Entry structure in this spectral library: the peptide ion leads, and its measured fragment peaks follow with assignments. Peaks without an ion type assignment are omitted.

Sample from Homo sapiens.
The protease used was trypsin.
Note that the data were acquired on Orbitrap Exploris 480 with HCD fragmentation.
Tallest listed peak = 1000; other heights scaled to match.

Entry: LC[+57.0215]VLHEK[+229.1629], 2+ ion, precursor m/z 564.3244
110.0713[387] imm H
133.0425[40] imm C(cam)
223.1549[51] int LH-28
230.1707[228] intact tag
232.1108[192] int C[+57.0215]V-28
239.1159[20] int HE-28
246.1264[157] a2
249.0982[25] int HE-18
251.1499[107] int LH
260.1070[127] int C[+57.0215]V
267.1086[79] int HE
274.1219[848] b2
350.2197[43] int VLH
373.1895[284] b3
376.2758[606] y1
378.2346[85] y4^2
380.1921[39] int LHE
487.3055[62] y2-18
499.2661[19] y6-17^2
505.3181[1000] y2
507.7842[96] y6^2
510.2488[22] int C[+57.0215]VLH
595.3403[40] a5
623.3315[35] b5
642.3767[924] y3
752.3704[22] b6
755.4607[388] y4
854.5244[127] y5
Confidence in the match: high, 99%

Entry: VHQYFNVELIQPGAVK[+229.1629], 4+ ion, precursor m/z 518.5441
110.0712[149] imm H
120.0806[547] imm F
136.0754[106] imm Y
155.0810[136] int PG
199.1802[85] int LI-28
215.1395[98] int EL-28
225.1230[41] int EL-18
226.1195[132] int QP
227.1749[29] int LI
229.1185[63] int VE
230.1698[267] intact tag
237.1340[194] b2
242.1500[64] int IQ
243.1321[109] int EL
262.1190[54] int FN
283.1387[28] int QPG
292.1281[39] int QY
325.1874[38] int PGAV
342.2040[28] int VEL
350.7311[178] y5^2
365.1921[297] b3
376.2752[1000] y1
395.1897[39] b6^2
475.3434[416] y2
528.2569[230] b4
546.3804[214] y3
603.4037[315] y4
647.3300[32] a5
675.3223[106] b5
700.4560[624] y5
772.3483[31] b6-17
789.3687[265] b6
811.4910[93] y6-17
888.4380[93] b7
1000.4519[68] b8-17
1017.4747[152] b8
1113.5389[42] b9-17
1130.5626[66] b9
Confidence in the match: high, 99%

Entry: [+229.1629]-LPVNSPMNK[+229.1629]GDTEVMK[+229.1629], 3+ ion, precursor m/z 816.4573
230.1702[1000] intact tag
311.1730[56] int PVN
315.2594[286] a1
343.2534[437] b1
376.2759[188] y1
398.2057[35] int PVNS
507.3124[65] y2
606.3879[52] y3
653.4165[63] b4
735.4241[36] y4
740.4489[54] b5
806.4397[42] b11^2
836.4734[78] y5
854.4488[43] y11^2
1008.5332[48] y7
1053.0657[44] y15^2
Confidence in the match: high, 99%